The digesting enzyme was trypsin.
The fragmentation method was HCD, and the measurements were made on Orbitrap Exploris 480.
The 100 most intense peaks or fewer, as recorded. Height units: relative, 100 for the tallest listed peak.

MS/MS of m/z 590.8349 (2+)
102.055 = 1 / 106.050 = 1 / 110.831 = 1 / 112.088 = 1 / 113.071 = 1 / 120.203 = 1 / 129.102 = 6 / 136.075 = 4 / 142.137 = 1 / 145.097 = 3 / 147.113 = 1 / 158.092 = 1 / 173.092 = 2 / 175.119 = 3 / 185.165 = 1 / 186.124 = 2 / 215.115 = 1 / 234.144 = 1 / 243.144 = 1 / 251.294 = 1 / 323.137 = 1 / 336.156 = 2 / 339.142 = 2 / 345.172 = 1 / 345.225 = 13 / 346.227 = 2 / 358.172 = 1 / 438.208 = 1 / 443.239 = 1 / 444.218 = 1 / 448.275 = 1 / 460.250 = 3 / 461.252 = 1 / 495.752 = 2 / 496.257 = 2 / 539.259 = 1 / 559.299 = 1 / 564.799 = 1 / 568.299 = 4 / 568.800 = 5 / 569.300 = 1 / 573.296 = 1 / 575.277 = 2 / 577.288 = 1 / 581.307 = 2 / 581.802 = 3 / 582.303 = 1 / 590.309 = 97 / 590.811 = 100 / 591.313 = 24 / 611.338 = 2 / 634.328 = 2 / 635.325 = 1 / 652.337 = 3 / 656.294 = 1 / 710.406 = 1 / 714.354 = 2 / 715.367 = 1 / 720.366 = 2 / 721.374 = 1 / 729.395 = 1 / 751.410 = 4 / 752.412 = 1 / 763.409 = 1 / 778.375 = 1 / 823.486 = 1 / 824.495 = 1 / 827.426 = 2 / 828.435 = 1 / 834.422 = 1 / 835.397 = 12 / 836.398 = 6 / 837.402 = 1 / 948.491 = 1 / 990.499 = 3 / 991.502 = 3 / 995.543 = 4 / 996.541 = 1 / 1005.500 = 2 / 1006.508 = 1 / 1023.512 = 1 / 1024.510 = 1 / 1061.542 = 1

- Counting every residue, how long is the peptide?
  11 residues long.

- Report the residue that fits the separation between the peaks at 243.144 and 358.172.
  The gap equals 115.028 and corresponds to aspartate (D), which has a residue mass of 115.027.

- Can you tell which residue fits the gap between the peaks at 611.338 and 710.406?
  Difference 99.068, in line with valine (V) (residue mass 99.068).

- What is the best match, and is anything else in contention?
  GKGDIVYTISK
Match confidence: secure

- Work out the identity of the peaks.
  129.10	y1-H2O
995.54	y9
136.08	imm. Y
186.12	b2
611.34	y5
358.17	b4
147.11	y1
234.14	y2
710.41	y6
996.54	y9 13C
834.42	b8
715.37	b7-H2O
823.49	y7
448.28	y4
243.14	b3
824.50	y7 13C
Likely interfering peptide: SNHVTLVLESNNKTQS, 3+, precursor 590.97. Ions: y1 106.05, b3 339.14, b4 438.21, b5 539.26, b6 652.34, b7 751.41